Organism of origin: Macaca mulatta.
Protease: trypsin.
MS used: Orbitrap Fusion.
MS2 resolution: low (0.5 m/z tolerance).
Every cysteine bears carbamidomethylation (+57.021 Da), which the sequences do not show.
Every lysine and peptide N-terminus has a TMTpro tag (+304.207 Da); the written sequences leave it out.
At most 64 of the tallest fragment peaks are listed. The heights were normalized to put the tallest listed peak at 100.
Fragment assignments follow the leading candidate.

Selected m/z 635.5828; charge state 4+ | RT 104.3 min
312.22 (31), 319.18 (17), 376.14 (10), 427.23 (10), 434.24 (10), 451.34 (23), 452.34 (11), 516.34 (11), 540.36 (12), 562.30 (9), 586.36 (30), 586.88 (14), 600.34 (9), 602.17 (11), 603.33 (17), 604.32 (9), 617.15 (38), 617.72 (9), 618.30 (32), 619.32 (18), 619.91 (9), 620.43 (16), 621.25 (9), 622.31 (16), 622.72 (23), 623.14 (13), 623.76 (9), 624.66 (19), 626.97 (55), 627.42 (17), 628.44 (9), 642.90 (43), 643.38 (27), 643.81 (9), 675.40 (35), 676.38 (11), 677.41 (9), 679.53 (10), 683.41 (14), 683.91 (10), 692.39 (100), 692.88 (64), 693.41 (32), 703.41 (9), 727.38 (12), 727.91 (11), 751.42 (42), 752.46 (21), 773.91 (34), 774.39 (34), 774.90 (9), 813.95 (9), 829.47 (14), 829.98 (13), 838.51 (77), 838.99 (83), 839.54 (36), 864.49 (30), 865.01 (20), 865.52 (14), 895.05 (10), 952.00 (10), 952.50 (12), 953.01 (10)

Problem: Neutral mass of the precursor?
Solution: (m/z − 1.00728) × 4 = 2538.302 Da.

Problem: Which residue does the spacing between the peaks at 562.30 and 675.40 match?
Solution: Delta = 113.10; match: leucine or isoleucine (L/I) (residue mass 113.08).

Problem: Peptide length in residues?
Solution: 19 amino acid residues.

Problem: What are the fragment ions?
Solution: 312.22 [y2+] | 427.23 [y3+] | 540.36 [y4+] | 751.42 [y6+] | 813.95 [y13++] | 434.24 [b1+] | 562.30 [b3+] | 675.40 [b4+] | 586.36 [b8++] | 642.90 [b9++] | 692.39 [b10++] | 774.39 [b11++] | 838.51 [b12++] | 895.05 [b13++] | 952.00 [b14++] | 864.49 [y7+ or y14++] | 676.38 [b4+ isotope] | 752.46 [y6+ isotope]

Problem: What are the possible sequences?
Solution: EGAIHTEELVYELNPLDHR - very high

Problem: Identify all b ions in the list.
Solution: b1, b3, b4, b8, b9, b10, b11, b12, b13 and b14.